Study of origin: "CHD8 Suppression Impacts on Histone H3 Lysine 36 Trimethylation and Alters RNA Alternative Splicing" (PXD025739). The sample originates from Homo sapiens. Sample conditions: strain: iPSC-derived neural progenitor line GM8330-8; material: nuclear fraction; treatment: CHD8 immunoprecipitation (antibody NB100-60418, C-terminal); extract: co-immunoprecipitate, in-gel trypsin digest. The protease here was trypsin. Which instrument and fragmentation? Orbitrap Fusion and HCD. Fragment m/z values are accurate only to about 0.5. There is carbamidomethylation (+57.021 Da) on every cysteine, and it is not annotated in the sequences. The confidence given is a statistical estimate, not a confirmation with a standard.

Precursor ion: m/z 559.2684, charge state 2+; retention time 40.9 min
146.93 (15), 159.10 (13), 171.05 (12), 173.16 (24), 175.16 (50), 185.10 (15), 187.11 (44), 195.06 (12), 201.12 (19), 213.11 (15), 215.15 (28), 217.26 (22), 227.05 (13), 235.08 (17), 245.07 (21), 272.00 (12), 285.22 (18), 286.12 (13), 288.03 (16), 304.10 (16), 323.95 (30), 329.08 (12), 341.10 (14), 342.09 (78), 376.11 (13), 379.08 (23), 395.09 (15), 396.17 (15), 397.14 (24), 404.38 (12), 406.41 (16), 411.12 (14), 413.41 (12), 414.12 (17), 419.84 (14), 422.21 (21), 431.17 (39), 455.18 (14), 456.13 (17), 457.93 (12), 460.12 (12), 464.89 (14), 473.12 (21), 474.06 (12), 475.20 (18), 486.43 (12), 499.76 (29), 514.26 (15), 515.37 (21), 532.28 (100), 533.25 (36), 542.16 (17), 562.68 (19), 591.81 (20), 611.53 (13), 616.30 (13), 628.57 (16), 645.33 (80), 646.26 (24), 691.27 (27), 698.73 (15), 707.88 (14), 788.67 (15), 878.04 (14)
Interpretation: [Gln->pyro-Glu]-QTEMLTQQR
Reliability: 0.99
PTMs: cyclisation to pyroglutamate on the N-terminus | Chemical formula: C45H76N14O17S | Theoretical neutral mass: 1116.5234 Da | Explained intensity: 37% | Bond coverage: 6 of 8 | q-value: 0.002 | Observed mass: 1116.522 Da
Identified fragments: y1 175.16, a2 185.10, b2-H2O 195.06, b2 213.11, b3 342.09, y3 431.17, b4-H2O 455.18, b4-NH3 456.13, b4 473.12, y4-H2O 514.26, y4 532.28, y4 iso1 533.25, y5 645.33, y5 iso1 646.26